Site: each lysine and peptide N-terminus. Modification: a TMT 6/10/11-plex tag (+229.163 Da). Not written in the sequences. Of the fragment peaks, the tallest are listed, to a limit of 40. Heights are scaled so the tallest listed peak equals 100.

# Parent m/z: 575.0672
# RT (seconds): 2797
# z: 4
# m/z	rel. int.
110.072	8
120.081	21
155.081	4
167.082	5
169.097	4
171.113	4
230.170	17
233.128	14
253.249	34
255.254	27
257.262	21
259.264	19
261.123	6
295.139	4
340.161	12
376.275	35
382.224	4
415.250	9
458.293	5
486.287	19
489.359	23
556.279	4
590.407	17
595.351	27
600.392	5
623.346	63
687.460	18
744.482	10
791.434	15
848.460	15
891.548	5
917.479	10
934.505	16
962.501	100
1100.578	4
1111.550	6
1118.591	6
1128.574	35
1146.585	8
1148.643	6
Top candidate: GQAHPAGNPSPYFGPTLK
Estimated confidence: confident
Modified residues: only the fixed ones
Precursor error: +1.2 ppm
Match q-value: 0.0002
Protein match: Fumarylacetoacetase (KIW84_014811, A0A9D5BNZ5)
Organism: Pisum sativum
Residues whose order the peaks leave open: G1-Q2, P5-A6, P9-S10, P11-Y12
Interpreted peaks:
| m/z | ion |
|---|---|
| 110.07 | imm H |
| 120.08 | imm F |
| 155.08 | int GP |
| 169.10 | int PA |
| 230.17 | tag ion |
| 233.13 | int PY-CO |
| 261.12 | int PY |
| 340.16 | int PAGN |
| 376.28 | y1 |
| 415.25 | b2 |
| 458.29 | a3 |
| 486.29 | b3 |
| 489.36 | y2 |
| 590.41 | y3 |
| 595.35 | a4 |
| 623.35 | b4 |
| 687.46 | y4 |
| 744.48 | y5 |
| 791.43 | b6 |
| 848.46 | b7 |
| 891.55 | y6 |
| 934.51 | a8 |
| 962.50 | b8 |
| 1118.59 | a10 |
| 1128.57 | b10-H2O |
| 1146.59 | b10 |

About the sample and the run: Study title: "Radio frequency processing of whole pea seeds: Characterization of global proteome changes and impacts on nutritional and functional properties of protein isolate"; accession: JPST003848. organism=Lathyrus oleraceus subsp. oleraceus. Experimental condition: material: seed protein isolate. Protein cleavage by trypsin. Which instrument? Q Exactive.